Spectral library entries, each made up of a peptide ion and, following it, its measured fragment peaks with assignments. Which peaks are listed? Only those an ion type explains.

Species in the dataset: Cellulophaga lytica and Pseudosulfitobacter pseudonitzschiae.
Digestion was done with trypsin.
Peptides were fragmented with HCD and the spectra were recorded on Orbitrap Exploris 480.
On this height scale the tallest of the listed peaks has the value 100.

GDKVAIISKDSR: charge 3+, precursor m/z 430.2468
175.118	17	y1
262.152	63	y2
296.656	15	y5(2+)
372.898	13	y10(3+)
377.178	26	y3
445.258	24	y8(2+)
471.257	31	b5
494.793	21	y9(2+)
505.275	22	y4
584.341	45	b6
592.306	100	y5
705.388	37	y6
Confidence: 99%

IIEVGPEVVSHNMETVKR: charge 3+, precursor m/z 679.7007
175.119	14	y1
199.181	84	a2
201.124	8	internal-TV
227.176	44	b2
243.133	8	internal-IE
284.124	7	internal-GPE
326.171	6	internal-PEV
356.217	31	b3
383.193	6	internal-EVGP
399.227	5	internal-IEVG
551.279	5	y9(2+)
600.814	12	y10(2+)
650.342	13	y11(2+)
763.396	44	y13(2+)
782.899	5	y14-18(2+)
783.391	7	y14-17(2+)
791.905	100	y14(2+)
841.440	52	y15(2+)
877.449	10	y7
896.958	36	y16-18(2+)
905.962	86	y16(2+)
962.499	14	y17(2+)
1014.512	13	y8
1101.548	35	y9
1200.616	21	y10
Confidence: 99%

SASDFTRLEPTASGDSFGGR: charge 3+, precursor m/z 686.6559
120.081	13	imm. F
131.082	61	a2
159.077	46	b2
436.232	8	y4
523.263	31	y5
526.245	26	y11(2+)
638.289	15	y6
695.312	40	y7
765.347	8	b7
775.884	19	y15(2+)
782.343	64	y8
840.410	8	y16-18(2+)
849.416	61	y16(2+)
853.381	38	y9
878.436	10	b8
906.932	25	y17(2+)
941.441	23	y18-18(2+)
950.447	100	y18(2+)
954.430	19	y10
979.489	10	a9
1007.481	62	b9
1051.483	36	y11
Confidence: 99%